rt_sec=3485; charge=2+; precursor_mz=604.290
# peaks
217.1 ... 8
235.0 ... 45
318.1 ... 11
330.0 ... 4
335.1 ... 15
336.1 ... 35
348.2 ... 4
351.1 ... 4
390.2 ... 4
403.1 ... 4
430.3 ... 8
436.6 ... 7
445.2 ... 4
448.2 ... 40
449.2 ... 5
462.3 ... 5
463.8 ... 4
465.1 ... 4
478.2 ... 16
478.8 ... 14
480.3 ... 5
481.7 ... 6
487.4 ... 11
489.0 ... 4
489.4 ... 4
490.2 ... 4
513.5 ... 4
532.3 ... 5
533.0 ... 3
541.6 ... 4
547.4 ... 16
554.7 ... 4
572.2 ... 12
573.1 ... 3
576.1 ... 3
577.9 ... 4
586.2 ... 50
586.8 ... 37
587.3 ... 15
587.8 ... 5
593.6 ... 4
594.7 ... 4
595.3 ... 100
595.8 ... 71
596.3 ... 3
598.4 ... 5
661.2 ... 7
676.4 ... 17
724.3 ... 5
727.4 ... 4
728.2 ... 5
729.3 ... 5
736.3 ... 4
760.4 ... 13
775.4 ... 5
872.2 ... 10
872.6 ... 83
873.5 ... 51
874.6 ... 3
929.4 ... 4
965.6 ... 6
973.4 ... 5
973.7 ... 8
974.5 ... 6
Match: M(ox)STPVEVLC(cam)R, 0.99
Mods: oxidation on M1 and carbamidomethylation on C9 | Intensity explained: 52% | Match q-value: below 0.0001 | Observed mass: 1206.565 Da | Residues whose order the peaks leave open: M1-S2, C9-R10
Fragment annotation: 217.1 -> b2-H2O; 235.0 -> b2; 318.1 -> b3-H2O or y2-NH3; 335.1 -> y2; 336.1 -> b3; 430.3 -> y3-H2O; 448.2 -> y3; 449.2 -> y3 isotope; 478.2 -> y8-H2O 2+; 487.4 -> y8 2+; 532.3 -> b5; 547.4 -> y4; 595.3 -> precursor-H2O 2+; 661.2 -> b6; 676.4 -> y5; 760.4 -> b7; 775.4 -> y6; 872.6 -> y7; 973.7 -> y8

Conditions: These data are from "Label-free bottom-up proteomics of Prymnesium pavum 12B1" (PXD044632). The material is from Prymnesium parvum. Conditions of this sample: strain: 12B1; material: lyophilized cell pellet; extract: tryptic peptides (urea/SDS lysate). The enzyme used for digestion was trypsin. Instrument = Orbitrap Fusion; fragmentation = CID. Low-resolution MS/MS; allow 0.5 m/z on fragment masses.